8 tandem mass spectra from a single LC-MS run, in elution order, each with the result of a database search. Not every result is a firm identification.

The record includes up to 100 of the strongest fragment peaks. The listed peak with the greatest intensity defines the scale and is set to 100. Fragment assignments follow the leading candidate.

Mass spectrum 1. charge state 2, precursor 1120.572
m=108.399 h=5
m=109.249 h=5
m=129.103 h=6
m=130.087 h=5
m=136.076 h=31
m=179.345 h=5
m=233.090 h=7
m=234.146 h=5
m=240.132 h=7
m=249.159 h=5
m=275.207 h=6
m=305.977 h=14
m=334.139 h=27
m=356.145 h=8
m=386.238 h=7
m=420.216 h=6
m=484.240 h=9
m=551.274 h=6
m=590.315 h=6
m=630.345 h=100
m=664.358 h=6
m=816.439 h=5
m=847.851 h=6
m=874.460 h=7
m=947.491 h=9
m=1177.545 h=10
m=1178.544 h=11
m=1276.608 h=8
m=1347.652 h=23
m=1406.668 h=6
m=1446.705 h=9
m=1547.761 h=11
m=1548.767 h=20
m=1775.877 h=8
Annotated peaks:
275.207,y2
630.345,y5
816.439,y7
947.491,y8
1177.545,y10
1276.608,y11
1347.652,y12
1446.705,y13
1547.761,y14
129.103,y1-H2O
130.087,y1-NH3
386.238,y3-H2O
233.090,b2-H2O
334.139,b3-H2O
874.460,b9-H2O
356.145,internal PEE
484.240,internal PEEK
136.076,immonium Y
1178.544,y10 M+1
1548.767,y14 M+1
Match: YSTLGGITVAVDDMSVPEEKK at M+1 [90%]

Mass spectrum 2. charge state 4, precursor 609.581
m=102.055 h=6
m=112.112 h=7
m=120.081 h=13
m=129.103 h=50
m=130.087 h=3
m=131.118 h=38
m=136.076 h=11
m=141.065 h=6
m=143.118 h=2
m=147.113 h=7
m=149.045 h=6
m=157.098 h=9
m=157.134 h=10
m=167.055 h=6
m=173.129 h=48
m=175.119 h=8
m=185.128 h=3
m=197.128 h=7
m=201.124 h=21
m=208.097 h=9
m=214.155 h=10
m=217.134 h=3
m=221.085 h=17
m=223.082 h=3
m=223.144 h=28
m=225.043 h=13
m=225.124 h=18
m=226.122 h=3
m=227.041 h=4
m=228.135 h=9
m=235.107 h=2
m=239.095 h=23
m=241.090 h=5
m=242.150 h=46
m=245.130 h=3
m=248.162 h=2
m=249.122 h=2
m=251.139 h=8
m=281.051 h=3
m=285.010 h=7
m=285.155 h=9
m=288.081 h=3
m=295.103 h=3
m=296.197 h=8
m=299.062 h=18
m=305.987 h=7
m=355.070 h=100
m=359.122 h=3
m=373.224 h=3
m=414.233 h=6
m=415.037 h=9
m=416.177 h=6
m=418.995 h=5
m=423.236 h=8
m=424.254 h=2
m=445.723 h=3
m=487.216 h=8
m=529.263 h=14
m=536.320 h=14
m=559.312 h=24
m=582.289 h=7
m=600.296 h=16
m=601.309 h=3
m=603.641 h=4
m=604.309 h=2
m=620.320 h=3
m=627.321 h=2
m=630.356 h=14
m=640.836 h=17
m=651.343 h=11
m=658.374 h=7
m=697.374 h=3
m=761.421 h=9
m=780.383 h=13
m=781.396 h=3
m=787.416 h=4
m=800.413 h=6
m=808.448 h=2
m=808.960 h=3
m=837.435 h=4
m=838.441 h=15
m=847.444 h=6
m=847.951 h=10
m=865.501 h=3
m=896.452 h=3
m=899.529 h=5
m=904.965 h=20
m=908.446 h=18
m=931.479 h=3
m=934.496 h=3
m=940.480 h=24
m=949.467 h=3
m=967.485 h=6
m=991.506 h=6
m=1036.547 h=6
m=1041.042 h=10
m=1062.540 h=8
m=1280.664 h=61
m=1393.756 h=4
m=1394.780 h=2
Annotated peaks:
175.119,y1
423.236,y3
536.320,y4
651.343,y5
780.383,y6
908.446,y7
1036.547,y8
1280.664,y10
640.836,y10(2+)
1393.756,y11
697.374,y11(2+)
761.421,y12(2+)
847.444,y14(2+)
904.965,y15(2+)
603.641,y15(3+)
940.480,y16(2+)
627.321,y16(3+)
242.150,b2
445.723,y7-H2O(2+)
838.441,y14-H2O(2+)
931.479,y16-H2O(2+)
225.124,b2-NH3
424.254,b4-H2O
781.396,b8-NH3
896.452,b9-NH3
214.155,a2
288.081,internal N[+0.9840]GD
359.122,internal AN[+0.9840]GD
373.224,internal PFK
414.233,internal GDKI
416.177,internal N[+0.9840]GDK
102.055,immonium E
120.081,immonium F
847.951,y14(2+) M+1
Match: LQISIAN[+0.9840]GDKIPFKQEDITFR at M+1 [90%]

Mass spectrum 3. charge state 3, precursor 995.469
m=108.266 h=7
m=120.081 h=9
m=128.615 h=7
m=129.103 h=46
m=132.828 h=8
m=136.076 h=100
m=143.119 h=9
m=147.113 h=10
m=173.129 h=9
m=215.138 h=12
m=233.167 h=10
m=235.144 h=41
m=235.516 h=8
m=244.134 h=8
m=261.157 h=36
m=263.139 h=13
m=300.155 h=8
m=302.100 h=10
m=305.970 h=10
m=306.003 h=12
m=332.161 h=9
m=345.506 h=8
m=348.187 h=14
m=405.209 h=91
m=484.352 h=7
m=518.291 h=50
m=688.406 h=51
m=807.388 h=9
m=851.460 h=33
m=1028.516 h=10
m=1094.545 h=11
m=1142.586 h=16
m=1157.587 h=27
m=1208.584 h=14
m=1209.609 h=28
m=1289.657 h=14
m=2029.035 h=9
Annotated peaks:
147.113,y1
261.157,y2
348.187,y3
405.209,y4
518.291,y5
688.406,y7
851.460,y8
1094.545,y10
1208.584,y11
263.139,b2
129.103,y1-H2O
244.134,y2-NH3
332.161,b3-H2O
235.144,a2
136.076,immonium Y
Match: VYSLDDIMTASVDGSGYNDQYGLLGSNK at M+2 [90%]

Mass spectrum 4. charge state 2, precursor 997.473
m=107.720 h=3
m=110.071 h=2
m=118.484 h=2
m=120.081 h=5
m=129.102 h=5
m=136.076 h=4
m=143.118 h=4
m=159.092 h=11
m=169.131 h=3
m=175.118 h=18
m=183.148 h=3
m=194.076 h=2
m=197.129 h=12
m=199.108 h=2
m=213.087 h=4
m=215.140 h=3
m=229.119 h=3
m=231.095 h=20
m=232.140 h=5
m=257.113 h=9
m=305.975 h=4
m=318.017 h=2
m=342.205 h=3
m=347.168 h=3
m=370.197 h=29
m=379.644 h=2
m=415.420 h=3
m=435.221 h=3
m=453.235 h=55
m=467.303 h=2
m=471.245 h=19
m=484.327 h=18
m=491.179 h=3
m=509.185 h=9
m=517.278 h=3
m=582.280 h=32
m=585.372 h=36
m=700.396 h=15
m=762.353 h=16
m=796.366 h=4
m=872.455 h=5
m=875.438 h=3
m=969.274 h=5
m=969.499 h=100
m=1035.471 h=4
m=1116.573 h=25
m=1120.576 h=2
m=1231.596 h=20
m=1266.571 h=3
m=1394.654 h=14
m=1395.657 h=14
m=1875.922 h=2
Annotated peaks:
175.118,y1
484.327,y4
585.372,y5
700.396,y6
872.455,y8
969.499,y9
1116.573,y10
1231.596,y11
1394.654,y12
762.353,y13(2+)
257.113,b2
370.197,b3
471.245,b4
467.303,y4-NH3
453.235,b4-H2O
582.280,b5-H2O
229.119,a2
342.205,a3
197.129,internal LT-H2O
199.108,internal TP
213.087,internal TE-H2O
215.140,internal LT
231.095,internal TE
509.185,internal TEYD
120.081,immonium F
136.076,immonium Y
1395.657,y12 M+1
Match: [+27.9949]-DLLTEYDFPGDDTPIVR [90%]

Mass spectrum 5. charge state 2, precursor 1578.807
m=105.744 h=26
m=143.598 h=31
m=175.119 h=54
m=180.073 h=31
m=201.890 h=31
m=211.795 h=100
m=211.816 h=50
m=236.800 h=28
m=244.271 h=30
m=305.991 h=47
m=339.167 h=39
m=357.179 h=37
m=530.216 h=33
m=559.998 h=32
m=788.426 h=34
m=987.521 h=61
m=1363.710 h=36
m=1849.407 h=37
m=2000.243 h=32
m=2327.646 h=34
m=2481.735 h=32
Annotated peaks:
175.119,y1
788.426,y7
987.521,y9
357.179,b3
339.167,b3-H2O
Match: ELNLQSGVNPQVGQDLVNYVAQLNSDAIR at M+2 [20%]; ELNLQSGVDPEVGQDLVNYVAQLNSDAIR [15%]; ELNLQSGVN[+0.9840]PQVGQDLVNYVAQLNSDAIR at M+1 [10%]

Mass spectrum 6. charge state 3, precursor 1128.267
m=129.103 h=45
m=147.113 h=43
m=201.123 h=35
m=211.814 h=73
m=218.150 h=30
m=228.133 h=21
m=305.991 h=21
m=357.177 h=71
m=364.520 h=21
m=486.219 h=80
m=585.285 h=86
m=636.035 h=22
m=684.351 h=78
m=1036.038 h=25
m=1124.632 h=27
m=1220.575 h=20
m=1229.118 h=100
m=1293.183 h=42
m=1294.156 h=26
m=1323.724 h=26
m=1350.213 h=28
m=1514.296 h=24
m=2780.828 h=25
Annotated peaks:
147.113,y1
218.150,y2
1036.038,y19(2+)
1229.118,y23(2+)
1293.183,y24(2+)
357.177,b3
486.219,b4
585.285,b5
684.351,b6
1124.632,b21(2+)
129.103,y1-H2O
201.123,a2
Match: DLQEVVLKGEEAITVRPGSLLPAEDFDEIAK at M+1 [90%]

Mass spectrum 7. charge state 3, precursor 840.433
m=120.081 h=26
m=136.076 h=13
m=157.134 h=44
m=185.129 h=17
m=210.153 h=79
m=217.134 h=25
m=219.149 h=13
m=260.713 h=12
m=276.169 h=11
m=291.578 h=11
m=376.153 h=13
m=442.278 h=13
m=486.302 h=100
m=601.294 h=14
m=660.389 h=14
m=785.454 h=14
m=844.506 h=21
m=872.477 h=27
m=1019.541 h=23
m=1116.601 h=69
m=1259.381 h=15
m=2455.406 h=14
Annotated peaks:
276.169,y2
486.302,y4
785.454,y7
872.477,y8
1019.541,y9
1116.601,y10
185.129,b2
157.134,a2
376.153,internal LM[+15.9949]D
120.081,immonium F
Match: AIATDAEIILM[+15.9949]DEPFSALDPITR at M+1 [90%]

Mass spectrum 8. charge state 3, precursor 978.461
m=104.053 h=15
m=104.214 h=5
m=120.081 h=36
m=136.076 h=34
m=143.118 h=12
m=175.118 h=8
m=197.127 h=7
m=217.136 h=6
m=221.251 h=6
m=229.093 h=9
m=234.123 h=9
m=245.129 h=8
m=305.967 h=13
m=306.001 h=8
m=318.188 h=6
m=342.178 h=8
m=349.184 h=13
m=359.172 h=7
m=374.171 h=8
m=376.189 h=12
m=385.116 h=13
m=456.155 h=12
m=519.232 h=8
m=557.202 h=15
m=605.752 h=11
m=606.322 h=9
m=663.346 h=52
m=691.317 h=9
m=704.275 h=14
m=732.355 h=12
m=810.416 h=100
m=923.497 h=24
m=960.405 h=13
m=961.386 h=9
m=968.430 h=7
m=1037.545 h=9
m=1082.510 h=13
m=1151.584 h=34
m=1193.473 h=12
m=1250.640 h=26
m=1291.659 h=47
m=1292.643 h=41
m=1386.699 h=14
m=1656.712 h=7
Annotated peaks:
175.118,y1
349.184,y3
606.322,y6
663.346,y7
810.416,y8
923.497,y9
1037.545,y10
1151.584,y11
1250.640,y12
245.129,y2-NH3
143.118,a2
229.093,internal NN
342.178,internal NNI
374.171,internal PFE
104.053,immonium M
120.081,immonium F
136.076,immonium Y
Match: GIPFEN[+0.9840]DEEVYSMAVVNNIFGGSISSR at M+1 [80%]; GIPFENDEEVYSMAVVNNIFGGSISSR at M+2 [10%]

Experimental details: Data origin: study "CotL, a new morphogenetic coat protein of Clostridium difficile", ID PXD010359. Organism of origin: Clostridioides difficile 630. Recorded for this sample: strain: 630; material: spores; extract: total spore proteins, urea 8 M. Digestion enzyme: trypsin. Setup: Q Exactive HF, HCD.